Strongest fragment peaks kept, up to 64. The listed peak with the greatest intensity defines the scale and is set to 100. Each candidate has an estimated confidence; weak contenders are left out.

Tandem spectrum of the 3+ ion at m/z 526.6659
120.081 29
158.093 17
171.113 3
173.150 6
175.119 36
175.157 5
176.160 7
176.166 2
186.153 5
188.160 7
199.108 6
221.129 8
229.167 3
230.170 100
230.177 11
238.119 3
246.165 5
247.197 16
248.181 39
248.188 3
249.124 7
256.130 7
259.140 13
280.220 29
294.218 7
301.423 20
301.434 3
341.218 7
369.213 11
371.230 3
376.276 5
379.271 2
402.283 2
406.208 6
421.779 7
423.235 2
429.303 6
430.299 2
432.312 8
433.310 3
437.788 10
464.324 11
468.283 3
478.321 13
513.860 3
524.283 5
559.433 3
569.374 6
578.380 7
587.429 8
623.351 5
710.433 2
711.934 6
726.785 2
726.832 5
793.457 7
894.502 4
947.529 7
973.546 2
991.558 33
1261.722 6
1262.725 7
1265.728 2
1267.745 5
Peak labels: 175.119 -> y1, 423.235 -> y3, 524.283 -> y4, 623.351 -> y5, 793.457 -> y7, 894.502 -> y8, 991.558 -> y9, 587.429 -> b1, 294.218 -> b1^2, 421.779 -> b4^2, 478.321 -> b5^2, 578.380 -> b7^2, 158.093 -> y1-17, 259.140 -> y2-17, 406.208 -> y3-17, 973.546 -> y9-18, 569.374 -> b7-18^2, 559.433 -> a1, 238.119 -> internal PTG-18, 256.130 -> internal PTG, 369.213 -> internal PTGL, 371.230 -> internal TGLV, 468.283 -> internal PTGLV, 120.081 -> F immonium, 230.170 -> cleaved tag
Call: [TMT6plex]-K[TMT6plex]PTGLVTFTR (0.99)
Formula: C67[13C]8H126N16[15N]2O18 | Precursor error: +3.3 ppm | Matched intensity: 54% | Cleavages seen: 8 of 9 | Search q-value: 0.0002 | Measured neutral mass: 1576.976 Da | Residues whose order the peaks leave open: F8-T9

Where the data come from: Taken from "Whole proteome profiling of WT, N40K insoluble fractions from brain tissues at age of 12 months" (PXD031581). The biological source of the sample is Mus musculus. Recorded for this sample: run type: fraction series; material: hippocampus; time: 12 months of age; extract: RIPA-insoluble fraction (8 M urea, 2% SDS); tmt mix: wild type and N40K transgenic; fraction: 35. enzyme=trypsin. Peptides were fragmented with HCD and the spectra were recorded on Q Exactive HF.